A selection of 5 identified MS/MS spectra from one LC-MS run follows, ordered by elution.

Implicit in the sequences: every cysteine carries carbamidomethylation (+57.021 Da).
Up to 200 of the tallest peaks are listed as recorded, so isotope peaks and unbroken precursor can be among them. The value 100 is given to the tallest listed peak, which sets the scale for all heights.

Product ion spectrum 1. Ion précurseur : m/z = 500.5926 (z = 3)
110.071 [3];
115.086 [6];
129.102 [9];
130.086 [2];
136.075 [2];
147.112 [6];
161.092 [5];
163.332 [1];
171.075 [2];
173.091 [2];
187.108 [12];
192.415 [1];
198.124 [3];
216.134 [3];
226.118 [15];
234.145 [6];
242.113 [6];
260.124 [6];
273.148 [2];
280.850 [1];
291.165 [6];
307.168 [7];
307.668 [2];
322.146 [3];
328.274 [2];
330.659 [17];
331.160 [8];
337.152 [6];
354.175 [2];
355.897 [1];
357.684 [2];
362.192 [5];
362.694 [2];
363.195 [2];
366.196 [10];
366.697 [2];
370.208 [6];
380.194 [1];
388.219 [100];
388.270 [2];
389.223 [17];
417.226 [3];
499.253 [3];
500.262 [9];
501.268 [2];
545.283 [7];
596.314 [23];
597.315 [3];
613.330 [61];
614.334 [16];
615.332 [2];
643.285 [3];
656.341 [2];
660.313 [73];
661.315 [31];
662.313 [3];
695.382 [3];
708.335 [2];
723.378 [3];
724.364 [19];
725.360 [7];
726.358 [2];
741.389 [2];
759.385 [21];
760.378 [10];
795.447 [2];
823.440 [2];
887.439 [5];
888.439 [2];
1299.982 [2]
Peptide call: M(+15.99)RLQDVQPQPGSK (confidence 99%)
Measured neutral mass: 1498.756 Da
Order taken from the database: M1-L3, P8-Q9
Fragment assignments:
  129.10 y1-H2O+
  130.09 y1-NH3+
  147.11 y1+
  198.12 int QP-CO
  216.13 y2-H2O+
  226.12 int QP
  234.15 y2+
  242.11 int PGS
  273.15 b4++
  291.17 y3+
  307.17 y6++
  307.67 y6++ iso1
  322.15 b5-NH3++
  330.66 b5++
  331.16 b5++ iso1
  354.18 int QPQ
  362.19 y7-H2O++
  362.69 y7-H2O++ iso1
  363.20 y7-H2O++ iso2
  370.21 y4-H2O+
  380.19 b6++
  388.22 y4+
  389.22 y4+ iso1
  417.23 b3+
  545.28 b4+
  596.31 b5-CH4SO+
  597.32 b5-CH4SO+ iso1
  613.33 y6+
  614.33 y6+ iso1
  615.33 y6+ iso2
  643.29 b5-NH3+
  660.31 b5+
  661.32 b5+ iso1
  662.31 b5+ iso2
  695.38 b6-CH4SO+
  723.38 y7-H2O+
  724.36 y7-NH3+
  741.39 y7+
  759.39 b6+
  823.44 b7-CH4SO+
  887.44 b7+
  888.44 b7+ iso1

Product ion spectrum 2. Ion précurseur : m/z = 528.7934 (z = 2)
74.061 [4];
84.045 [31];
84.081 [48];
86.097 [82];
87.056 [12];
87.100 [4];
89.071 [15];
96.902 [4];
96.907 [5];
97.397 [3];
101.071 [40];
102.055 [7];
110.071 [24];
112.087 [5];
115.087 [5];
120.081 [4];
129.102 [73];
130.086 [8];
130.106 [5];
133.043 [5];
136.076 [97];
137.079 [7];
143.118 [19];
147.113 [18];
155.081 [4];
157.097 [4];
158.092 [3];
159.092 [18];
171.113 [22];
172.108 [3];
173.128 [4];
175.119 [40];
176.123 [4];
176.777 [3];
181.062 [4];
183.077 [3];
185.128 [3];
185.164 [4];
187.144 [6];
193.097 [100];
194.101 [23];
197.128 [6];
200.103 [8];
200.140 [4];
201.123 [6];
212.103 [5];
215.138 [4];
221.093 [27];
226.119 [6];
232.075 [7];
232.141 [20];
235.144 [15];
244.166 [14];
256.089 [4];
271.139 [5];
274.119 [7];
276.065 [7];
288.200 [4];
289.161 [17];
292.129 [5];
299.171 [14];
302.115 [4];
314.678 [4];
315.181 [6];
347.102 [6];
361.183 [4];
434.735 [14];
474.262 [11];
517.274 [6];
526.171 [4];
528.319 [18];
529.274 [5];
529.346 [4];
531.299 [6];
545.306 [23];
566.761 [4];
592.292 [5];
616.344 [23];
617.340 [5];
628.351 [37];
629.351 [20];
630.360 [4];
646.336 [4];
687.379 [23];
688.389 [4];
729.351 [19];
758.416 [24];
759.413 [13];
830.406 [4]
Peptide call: VAQAAAALEGR (confidence 99%)
Measured neutral mass: 1055.572 Da
Order taken from the database: V1-A2
Fragment assignments:
  84.05 immonium E-H2O
  86.10 immonium L/I
  87.10 immonium L/I iso1
  101.07 immonium Q
  102.06 immonium E
  112.09 immonium R-NH3
  143.12 a2+
  158.09 y1-NH3+
  171.11 b2+
  175.12 y1+
  176.12 y1+ iso1
  232.14 y2+
  271.14 int AQA
  299.17 b3+
  361.18 y3+
  434.74 y9-H2O++
  474.26 y4+
  545.31 y5+
  616.34 y6+
  687.38 y7+
  758.42 y8+
  759.41 y8+ iso1

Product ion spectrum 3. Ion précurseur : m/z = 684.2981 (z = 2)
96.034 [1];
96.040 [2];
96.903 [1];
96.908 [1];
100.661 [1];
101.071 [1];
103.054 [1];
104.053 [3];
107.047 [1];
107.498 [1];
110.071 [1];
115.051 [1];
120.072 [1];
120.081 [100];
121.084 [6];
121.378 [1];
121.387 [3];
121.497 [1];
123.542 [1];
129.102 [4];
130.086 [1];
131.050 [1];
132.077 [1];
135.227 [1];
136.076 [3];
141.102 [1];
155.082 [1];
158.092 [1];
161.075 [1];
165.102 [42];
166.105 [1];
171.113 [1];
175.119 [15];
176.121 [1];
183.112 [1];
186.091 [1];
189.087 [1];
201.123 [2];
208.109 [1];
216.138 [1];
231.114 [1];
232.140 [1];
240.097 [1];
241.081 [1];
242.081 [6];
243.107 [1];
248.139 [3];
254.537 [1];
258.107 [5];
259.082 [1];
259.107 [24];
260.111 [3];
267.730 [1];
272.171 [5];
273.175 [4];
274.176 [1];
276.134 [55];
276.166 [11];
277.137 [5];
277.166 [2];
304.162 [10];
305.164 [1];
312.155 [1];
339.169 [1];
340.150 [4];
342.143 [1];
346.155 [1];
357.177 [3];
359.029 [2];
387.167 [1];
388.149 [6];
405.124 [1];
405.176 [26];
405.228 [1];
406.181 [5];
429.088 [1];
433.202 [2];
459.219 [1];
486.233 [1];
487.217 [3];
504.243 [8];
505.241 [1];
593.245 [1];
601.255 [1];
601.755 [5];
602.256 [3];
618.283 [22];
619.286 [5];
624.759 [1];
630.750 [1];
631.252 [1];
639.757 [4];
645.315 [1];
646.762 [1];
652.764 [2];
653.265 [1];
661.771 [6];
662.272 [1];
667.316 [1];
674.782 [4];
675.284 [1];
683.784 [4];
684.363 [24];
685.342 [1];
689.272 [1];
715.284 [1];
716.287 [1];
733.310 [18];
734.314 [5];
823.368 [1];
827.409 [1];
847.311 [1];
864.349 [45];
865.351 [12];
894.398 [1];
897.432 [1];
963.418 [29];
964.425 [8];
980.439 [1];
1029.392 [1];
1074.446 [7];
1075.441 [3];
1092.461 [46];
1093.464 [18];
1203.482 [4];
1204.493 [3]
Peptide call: FQEVMDNAEER (confidence 99%)
Measured neutral mass: 1366.582 Da
Order taken from the database: F1-Q2
Fragment assignments:
  101.07 immonium Q
  104.05 immonium M
  120.08 immonium F
  121.08 immonium F iso1
  158.09 y1-NH3+
  175.12 y1+
  176.12 y1+ iso1
  231.11 int VM
  240.10 int QE-H2O
  248.14 a2+
  258.11 int QE
  259.11 b2-NH3+
  260.11 b2-NH3+ iso1
  276.13 b2+
  277.14 b2+ iso1
  304.16 y2+
  305.16 y2+ iso1
  357.18 int QEV
  387.17 b3-H2O+
  388.15 b3-NH3+
  405.18 b3+
  406.18 b3+ iso1
  433.20 y3+
  486.23 b4-H2O+
  487.22 b4-NH3+
  504.24 b4+
  601.26 y5-NH3+
  601.76 y10-H2O++
  602.26 y10-H2O++ iso1
  618.28 y5+
  619.29 y5+ iso1
  733.31 y6+
  734.31 y6+ iso1
  864.35 b7+
  865.35 b7+ iso1
  963.42 y8+
  964.43 y8+ iso1
  1074.45 y9-H2O+
  1075.44 y9-H2O+ iso1
  1092.46 y9+
  1093.46 y9+ iso1
  1203.48 y10-NH3+
  1204.49 y10-NH3+ iso1

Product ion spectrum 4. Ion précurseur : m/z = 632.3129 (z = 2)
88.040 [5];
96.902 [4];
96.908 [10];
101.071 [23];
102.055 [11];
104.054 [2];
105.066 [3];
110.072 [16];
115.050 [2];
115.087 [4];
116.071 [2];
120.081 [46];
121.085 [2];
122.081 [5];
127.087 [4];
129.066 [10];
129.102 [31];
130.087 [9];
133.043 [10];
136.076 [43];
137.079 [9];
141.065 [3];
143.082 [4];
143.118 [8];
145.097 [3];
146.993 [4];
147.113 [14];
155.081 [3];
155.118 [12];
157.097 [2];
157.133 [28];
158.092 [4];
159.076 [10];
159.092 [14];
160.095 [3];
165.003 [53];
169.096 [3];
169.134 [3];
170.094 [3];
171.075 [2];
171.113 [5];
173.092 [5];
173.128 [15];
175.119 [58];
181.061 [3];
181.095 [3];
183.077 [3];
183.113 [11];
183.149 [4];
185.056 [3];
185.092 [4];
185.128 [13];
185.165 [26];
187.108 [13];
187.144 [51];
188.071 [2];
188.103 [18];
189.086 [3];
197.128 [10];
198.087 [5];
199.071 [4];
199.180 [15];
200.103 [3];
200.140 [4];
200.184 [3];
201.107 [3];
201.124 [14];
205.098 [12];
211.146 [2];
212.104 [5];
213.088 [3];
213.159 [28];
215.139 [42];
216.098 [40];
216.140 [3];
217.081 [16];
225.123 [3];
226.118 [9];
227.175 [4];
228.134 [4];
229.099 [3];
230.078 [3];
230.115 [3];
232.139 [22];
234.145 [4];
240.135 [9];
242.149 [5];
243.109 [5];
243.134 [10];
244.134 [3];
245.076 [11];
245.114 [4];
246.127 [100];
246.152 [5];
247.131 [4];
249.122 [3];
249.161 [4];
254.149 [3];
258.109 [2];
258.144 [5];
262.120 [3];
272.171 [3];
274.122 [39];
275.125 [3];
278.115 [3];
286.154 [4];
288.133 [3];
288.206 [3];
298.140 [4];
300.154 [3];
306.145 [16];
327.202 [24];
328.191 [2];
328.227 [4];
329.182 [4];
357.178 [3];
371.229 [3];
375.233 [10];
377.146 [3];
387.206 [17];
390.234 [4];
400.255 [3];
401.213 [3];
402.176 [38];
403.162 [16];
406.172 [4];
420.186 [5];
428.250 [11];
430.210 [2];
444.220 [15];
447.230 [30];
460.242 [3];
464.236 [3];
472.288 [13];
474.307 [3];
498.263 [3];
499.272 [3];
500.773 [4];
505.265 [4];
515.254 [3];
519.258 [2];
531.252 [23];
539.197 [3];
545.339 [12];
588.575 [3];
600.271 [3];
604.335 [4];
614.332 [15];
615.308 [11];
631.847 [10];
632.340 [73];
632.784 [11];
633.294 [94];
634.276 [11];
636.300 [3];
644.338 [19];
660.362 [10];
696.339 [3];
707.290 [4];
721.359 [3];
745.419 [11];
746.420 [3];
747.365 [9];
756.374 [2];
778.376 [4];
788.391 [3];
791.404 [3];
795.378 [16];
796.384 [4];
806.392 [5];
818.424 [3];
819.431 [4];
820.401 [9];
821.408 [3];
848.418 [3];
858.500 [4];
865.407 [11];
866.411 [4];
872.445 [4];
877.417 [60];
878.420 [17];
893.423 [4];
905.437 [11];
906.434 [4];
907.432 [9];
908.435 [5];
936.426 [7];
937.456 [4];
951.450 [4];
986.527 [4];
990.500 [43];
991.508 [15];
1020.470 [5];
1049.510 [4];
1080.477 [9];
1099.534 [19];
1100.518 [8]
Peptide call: CLLGCDAVTVR (confidence 99%)
Measured neutral mass: 1262.611 Da
Order taken from the database: C1-L2, T9-V10
Fragment assignments:
  88.04 immonium D
  133.04 a1+
  158.09 y1-NH3+
  175.12 y1+
  246.13 a2+
  247.13 a2+ iso1
  274.12 b2+
  275.13 b2+ iso1
  371.23 int AVTV
  375.23 y3+
  387.21 b3+
  430.21 y8-H2O++
  444.22 b4+
  474.31 y4+
  545.34 y5+
  660.36 y6+
  820.40 y7+
  821.41 y7+ iso1
  877.42 y8+
  878.42 y8+ iso1
  990.50 y9+
  991.51 y9+ iso1

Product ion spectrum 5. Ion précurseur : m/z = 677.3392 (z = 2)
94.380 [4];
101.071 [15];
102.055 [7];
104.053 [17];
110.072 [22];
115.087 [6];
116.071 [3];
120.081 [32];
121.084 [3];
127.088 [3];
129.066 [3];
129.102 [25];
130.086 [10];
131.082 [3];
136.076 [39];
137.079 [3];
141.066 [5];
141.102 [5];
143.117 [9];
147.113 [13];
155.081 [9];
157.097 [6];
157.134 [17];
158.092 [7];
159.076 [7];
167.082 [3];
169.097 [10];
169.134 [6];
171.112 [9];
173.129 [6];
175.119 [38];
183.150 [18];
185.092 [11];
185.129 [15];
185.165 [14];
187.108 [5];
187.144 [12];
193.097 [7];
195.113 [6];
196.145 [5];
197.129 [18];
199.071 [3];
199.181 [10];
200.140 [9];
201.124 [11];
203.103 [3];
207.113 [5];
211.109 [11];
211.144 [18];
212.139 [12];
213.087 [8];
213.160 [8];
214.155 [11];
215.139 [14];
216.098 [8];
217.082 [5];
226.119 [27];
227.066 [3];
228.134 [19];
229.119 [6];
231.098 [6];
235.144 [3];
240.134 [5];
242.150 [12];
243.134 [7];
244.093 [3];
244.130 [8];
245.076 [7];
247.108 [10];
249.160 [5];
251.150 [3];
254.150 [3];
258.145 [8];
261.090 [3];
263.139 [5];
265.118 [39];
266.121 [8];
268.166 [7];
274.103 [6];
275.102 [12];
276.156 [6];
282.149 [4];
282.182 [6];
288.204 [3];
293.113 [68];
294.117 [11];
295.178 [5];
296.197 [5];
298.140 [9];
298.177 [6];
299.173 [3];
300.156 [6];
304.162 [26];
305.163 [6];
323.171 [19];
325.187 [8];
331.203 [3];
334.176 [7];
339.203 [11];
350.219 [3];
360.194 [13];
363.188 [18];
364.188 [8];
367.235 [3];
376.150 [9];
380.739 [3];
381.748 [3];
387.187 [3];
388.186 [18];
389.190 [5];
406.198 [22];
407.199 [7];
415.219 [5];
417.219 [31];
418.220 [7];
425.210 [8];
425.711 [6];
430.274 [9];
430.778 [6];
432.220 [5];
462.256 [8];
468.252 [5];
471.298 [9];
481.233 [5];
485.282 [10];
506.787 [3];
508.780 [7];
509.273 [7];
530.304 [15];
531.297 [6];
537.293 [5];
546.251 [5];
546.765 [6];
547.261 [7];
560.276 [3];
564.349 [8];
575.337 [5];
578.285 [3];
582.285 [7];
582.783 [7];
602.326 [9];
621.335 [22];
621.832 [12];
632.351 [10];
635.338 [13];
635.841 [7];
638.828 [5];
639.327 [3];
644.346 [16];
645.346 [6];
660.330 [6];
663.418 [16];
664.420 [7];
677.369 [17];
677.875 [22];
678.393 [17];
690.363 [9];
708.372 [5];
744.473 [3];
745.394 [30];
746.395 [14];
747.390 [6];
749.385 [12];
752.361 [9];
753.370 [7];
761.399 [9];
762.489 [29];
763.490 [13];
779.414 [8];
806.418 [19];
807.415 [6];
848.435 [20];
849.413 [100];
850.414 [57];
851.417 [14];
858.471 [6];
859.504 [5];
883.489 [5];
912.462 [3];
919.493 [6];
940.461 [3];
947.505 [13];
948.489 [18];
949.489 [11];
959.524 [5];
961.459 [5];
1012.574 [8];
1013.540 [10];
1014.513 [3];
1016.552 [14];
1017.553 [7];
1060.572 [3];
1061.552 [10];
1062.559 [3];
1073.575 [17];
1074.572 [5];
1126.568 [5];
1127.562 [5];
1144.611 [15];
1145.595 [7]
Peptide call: EYIVPSVFDER (confidence 99%)
Measured neutral mass: 1352.664 Da
Order taken from the database: E1-Y2, S6-D9
Fragment assignments:
  102.06 a1+
  120.08 immonium F
  121.08 immonium F iso1
  136.08 immonium Y
  137.08 immonium Y iso1
  158.09 y1-NH3+
  175.12 y1+
  265.12 a2+
  266.12 a2+ iso1
  275.10 b2-H2O+
  293.11 b2+
  294.12 b2+ iso1
  304.16 y2+
  305.16 y2+ iso1
  334.18 int SVF
  388.19 b3-H2O+
  389.19 b3-H2O+ iso1
  406.20 b3+
  407.20 b3+ iso1
  425.21 y7++
  425.71 y7++ iso1
  602.33 b5+
  752.36 y6+
  753.37 y6+ iso1
  849.41 y7+
  850.41 y7+ iso1
  851.42 y7+ iso2
  948.49 y8+
  949.49 y8+ iso1
  1061.55 y9+
  1062.56 y9+ iso1

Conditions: Peptides were produced with trypsin as the protease. The instrument was Q Exactive, and the fragmentation method was HCD.